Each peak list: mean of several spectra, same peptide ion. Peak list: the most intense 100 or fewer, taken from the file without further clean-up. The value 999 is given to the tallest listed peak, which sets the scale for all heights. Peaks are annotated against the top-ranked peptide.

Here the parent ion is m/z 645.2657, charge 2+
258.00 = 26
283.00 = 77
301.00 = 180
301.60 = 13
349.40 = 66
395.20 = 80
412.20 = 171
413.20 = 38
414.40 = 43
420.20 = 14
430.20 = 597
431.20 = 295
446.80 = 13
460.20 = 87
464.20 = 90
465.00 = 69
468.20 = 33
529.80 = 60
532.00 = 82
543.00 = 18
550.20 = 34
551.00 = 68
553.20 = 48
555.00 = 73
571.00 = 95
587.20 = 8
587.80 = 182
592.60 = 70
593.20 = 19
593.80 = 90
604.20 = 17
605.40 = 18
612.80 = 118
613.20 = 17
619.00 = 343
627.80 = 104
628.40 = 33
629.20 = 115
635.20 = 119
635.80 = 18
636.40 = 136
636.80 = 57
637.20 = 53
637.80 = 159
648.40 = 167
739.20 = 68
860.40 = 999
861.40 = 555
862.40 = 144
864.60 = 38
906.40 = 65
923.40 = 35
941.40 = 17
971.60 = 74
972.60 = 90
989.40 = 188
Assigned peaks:
ion	m/z
y4	464.20
y6	648.40
y8	860.40
y9	989.40
y11(2+)	587.80
b3	301.00
b4	430.20
b7	739.20
b9	941.40
b3-H2O	283.00
b4-H2O	412.20
b9-H2O	923.40
parent-H2O(2+)	636.40
y8 13C	861.40
Putative peptide: DGQEPDPSDSSR (99%)
Mods: none
Elemental formula: C49H76N16O25
Theoretical neutral mass: 1288.5168 Da
Matched intensity: 53%

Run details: Species of origin: Danio rerio. Fragmentation type: CID. Fragment masses are of low resolution, good to about 0.5 m/z.